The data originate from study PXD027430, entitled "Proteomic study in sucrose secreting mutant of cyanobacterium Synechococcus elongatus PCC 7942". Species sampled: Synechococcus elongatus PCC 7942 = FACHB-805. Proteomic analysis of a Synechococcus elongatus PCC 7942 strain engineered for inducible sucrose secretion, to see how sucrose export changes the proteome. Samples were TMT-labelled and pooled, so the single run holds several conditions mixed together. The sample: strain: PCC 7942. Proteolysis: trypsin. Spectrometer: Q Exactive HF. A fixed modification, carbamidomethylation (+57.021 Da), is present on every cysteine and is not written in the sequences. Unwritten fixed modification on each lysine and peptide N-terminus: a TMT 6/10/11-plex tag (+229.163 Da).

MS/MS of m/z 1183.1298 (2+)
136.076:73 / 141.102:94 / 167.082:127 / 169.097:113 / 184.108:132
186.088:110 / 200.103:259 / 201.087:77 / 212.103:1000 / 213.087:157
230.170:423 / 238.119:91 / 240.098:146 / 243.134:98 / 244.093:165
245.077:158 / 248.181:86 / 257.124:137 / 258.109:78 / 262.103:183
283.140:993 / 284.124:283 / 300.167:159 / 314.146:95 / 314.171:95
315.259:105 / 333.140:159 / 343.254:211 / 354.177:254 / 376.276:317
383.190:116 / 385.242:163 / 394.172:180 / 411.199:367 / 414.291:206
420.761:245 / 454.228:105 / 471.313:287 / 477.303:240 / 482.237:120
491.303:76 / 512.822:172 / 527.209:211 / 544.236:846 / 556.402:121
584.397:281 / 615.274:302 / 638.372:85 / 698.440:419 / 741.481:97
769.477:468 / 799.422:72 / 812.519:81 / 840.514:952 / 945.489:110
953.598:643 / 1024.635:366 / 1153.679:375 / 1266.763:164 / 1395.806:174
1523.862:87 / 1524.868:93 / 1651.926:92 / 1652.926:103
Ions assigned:
141.10 → int. AP-CO
169.10 → int. AP
184.11 → int. PN-CO
186.09 → int. NA
200.10 → int. AQ
201.09 → int. AE
212.10 → int. PN
230.17 → tag ion
240.10 → int. EQ-H2O
243.13 → int. EL
244.09 → y2-H2O
245.08 → y2-NH3
257.12 → int. QQ
258.11 → int. EQ
262.10 → y2
283.14 → int. APN
314.15 → int. NAQ
314.17 → int. IAE
315.26 → a1
333.14 → y3
343.25 → b1
354.18 → int. APNA
411.20 → int. PNAQ
414.29 → b2
471.31 → b3
527.21 → y5-NH3
544.24 → y5
556.40 → a4
584.40 → b4
615.27 → y6
698.44 → b5
741.48 → a6
769.48 → b6
812.52 → a7
840.51 → b7
953.60 → b8
1024.64 → b9
1153.68 → b10
1266.76 → b11
1395.81 → b12
1523.86 → b13
1524.87 → b13 13C
1651.93 → b14
1652.93 → b14 13C
Possible peptides:
* LAGINAAIAELEQQVAPNAQD - 0.99
Monoisotopic mass: 2364.2488 Da
Mass error: -1.6 ppm
Precursor neutral mass: 2364.245 Da
Residues whose order the peaks leave open: P17-N18, Q20-D21